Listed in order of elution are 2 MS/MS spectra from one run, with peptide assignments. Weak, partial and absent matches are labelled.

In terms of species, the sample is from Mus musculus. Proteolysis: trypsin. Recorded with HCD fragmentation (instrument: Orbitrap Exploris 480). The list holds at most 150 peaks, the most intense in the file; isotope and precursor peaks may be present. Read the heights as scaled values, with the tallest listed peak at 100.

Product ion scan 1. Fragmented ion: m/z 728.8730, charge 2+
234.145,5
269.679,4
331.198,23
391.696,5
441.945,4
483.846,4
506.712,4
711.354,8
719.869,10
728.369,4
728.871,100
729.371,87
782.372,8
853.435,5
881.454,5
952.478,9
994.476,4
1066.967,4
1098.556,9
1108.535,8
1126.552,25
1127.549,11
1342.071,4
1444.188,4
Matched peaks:
ion	m/z
y2	234.145
y3	331.198
b8 2+	391.696
b7	711.354
p-H2O 2+	719.869
p 2+	728.871
p 2+ iso1	729.371
b8	782.372
b9	881.454
b10	952.478
a12	1098.556
b12-H2O	1108.535
b12	1126.552
b12 iso1	1127.549
Best candidate: AERPGEAAVASSPSK
Estimated confidence: 90%
Runners-up: none
Modifications: none
Mass error: -0.2 ppm
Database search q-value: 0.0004
From protein: Myristoylated alanine-rich C-kinase substrate (Marcks, P26645)

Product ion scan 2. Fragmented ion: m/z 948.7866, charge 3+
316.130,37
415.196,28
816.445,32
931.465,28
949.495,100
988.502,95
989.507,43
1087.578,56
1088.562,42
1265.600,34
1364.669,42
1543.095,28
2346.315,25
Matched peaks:
ion	m/z
b2	316.130
b3	415.196
y7	816.445
y8	931.465
y9	988.502
y9 iso1	989.507
y10	1087.578
y13	1364.669
Best candidate: WEVISDEHGIDQAGGYVGDSALQLER
Estimated confidence: 60%
Runners-up: none